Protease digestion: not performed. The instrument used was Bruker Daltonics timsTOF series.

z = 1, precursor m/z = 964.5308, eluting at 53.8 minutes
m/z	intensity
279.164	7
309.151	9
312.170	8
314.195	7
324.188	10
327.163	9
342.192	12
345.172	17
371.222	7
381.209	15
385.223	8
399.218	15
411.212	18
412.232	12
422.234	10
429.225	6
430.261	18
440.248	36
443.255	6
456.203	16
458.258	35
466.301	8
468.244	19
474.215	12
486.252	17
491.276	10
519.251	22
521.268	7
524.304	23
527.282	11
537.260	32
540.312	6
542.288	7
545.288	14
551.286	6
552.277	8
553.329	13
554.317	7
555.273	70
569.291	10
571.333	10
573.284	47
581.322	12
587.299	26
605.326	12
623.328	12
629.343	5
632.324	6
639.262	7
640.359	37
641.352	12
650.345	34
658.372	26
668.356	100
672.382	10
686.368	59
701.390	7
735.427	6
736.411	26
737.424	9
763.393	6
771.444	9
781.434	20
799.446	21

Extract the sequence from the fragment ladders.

Precursor at m/z 964.5308 and 1+, hence neutral mass 963.524 Da.

The y-ion series, read from the C-terminus, with a start of 19.018 (water plus a proton):
y2 279.164: +260.146 = perhaps F + L/I (order unknown)
y(n) 623.328: +344.164 = unidentified residues
y(n) 736.411: +113.083 = L/I
The whole peptide (MH+) lies 228.12 above the last y ion, matching perhaps D + L/I, or E + V (order unknown)

b ladder from the N-terminus, baseline proton = 1.007:
b(n) 342.192: +341.185 = unidentified residues
b(n) 399.218: +57.026 = G
b(n) 486.252: +87.034 = S
b(n) 573.284: +87.032 = S
b(n) 686.368: +113.084 = L/I
b(n) 799.446: +113.078 = L/I
Last b -> MH+ - H2O (whole peptide): 147.07 = F

These steps get as far as <228.12>LGSSLLF, leaving the gaps open. Mass does not tell L from I, so L stands for either.

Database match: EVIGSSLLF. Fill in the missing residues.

228.12 = EV (calculated 228.111)
Total: 963.528 Da calculated, 963.524 Da from the precursor.

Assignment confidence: 99%
Marked peaks: 668.356 b_7-H2O+, 555.273 b_6-H2O+, 686.368 b_7+, 573.284 b_6+, 458.258 a_5+, 736.411 y_7+, 658.372 a_7+, 799.446 b_8+, 781.434 b_8-H2O+, 468.244 b_5-H2O+, 345.172 internal IGSS, 486.252 b_5+, 381.209 b_4-H2O+, 399.218 b_4+, 545.288 a_6+, 342.192 b_3+, 605.326 y_6-H2O+, 623.328 y_6+, 771.444 a_8+, 737.424 y_7+ isotope, 371.222 a_4+, 314.195 a_3+, 279.164 y_2+